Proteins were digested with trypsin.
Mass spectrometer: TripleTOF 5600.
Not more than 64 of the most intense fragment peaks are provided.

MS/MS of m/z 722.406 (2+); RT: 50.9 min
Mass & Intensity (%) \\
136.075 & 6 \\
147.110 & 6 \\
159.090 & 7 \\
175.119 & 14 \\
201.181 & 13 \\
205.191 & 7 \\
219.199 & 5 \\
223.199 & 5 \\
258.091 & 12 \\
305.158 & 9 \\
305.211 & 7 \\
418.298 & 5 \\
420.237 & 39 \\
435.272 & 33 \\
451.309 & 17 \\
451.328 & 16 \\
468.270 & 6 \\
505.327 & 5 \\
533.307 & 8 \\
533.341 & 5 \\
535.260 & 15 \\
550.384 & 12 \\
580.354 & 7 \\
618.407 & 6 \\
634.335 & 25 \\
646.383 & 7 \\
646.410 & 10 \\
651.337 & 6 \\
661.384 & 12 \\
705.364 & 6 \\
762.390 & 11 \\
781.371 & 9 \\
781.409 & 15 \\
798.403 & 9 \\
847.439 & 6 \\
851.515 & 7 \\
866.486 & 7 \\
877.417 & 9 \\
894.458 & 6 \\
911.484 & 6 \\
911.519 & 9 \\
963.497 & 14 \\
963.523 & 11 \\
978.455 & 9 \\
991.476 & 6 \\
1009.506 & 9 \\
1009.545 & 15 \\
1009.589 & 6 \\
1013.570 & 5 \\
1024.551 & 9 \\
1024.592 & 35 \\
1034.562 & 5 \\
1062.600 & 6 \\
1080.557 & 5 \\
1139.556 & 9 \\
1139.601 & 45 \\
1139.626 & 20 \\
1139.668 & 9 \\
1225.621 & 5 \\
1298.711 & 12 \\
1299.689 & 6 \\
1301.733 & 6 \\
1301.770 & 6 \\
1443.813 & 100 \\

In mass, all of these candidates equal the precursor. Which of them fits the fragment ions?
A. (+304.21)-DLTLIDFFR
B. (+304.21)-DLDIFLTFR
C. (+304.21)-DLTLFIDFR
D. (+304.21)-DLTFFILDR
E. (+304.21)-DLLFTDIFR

Candidate E.

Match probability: 99%
Annotated peaks: y1 (175.12), y2-NH3 (305.16), tag ion (305.21), b1 (420.24), y3 (435.27), a2 (505.33), a3 (618.41), b3 (646.41), y5 (651.34), y6-NH3 (781.37), y6 (798.40), y7-NH3 (894.46), y7 (911.48), b6 (1009.55), y8 (1024.59), prec (1443.81)